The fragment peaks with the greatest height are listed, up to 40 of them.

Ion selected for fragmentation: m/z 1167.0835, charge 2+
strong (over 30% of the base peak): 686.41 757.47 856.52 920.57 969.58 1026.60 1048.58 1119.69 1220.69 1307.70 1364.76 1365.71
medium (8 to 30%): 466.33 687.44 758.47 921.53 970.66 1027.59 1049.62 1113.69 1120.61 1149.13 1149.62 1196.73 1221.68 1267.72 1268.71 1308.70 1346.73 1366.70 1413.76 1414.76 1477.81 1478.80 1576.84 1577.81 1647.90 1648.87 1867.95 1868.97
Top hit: LLEIEEELGSTAQYAGYTAFK
Posterior probability: 99%
Lower-ranked matches: none close
Modified residues: none | Elemental formula: C106H161N23O36 | Explained intensity: 96% | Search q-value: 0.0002 | From protein: Enolase (eno, B7GTK2) | Residues: 404-424 | Residues the ladder does not order: L1-E7, G16-Y17, T18-K21
Ions assigned: y4 = 466.33, y6 = 686.41, y6 iso1 = 687.44, y7 = 757.47, y7 iso1 = 758.47, b7 = 856.52, y8 = 920.57, y8 iso1 = 921.53, b8 = 969.58, b8 iso1 = 970.66, b9 = 1026.60, b9 iso1 = 1027.59, y9 = 1048.58, y9 iso1 = 1049.62, b10 = 1113.69, y10 = 1119.69, y10 iso1 = 1120.61, b11-H2O = 1196.73, y11 = 1220.69, y11 iso1 = 1221.68, b12-H2O = 1267.72, b12-H2O iso1 = 1268.71, y12 = 1307.70, y12 iso1 = 1308.70, y13-H2O = 1346.73, y13 = 1364.76, y13 iso1 = 1365.71, b13 = 1413.76, b13 iso1 = 1414.76, y14 = 1477.81, y14 iso1 = 1478.80, b14 = 1576.84, b14 iso1 = 1577.81, b15 = 1647.90, b15 iso1 = 1648.87, b17 = 1867.95, b17 iso1 = 1868.97

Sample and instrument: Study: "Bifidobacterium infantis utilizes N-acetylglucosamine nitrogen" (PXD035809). Organisms in this study: Bifidobacterium longum subsp. infantis and Bifidobacterium longum subsp. infantis ATCC 15697 = JCM 1222 = DSM 20088. Sample conditions: strain: ATCC 15697 (UMA 272); material: cells; medium: modified MRS with L-cysteine 0.03% only; time: mid-exponential phase. The proteins had been digested by trypsin. Instrument for these spectra: Orbitrap Fusion. Low-resolution MS/MS; allow 0.5 m/z on fragment masses.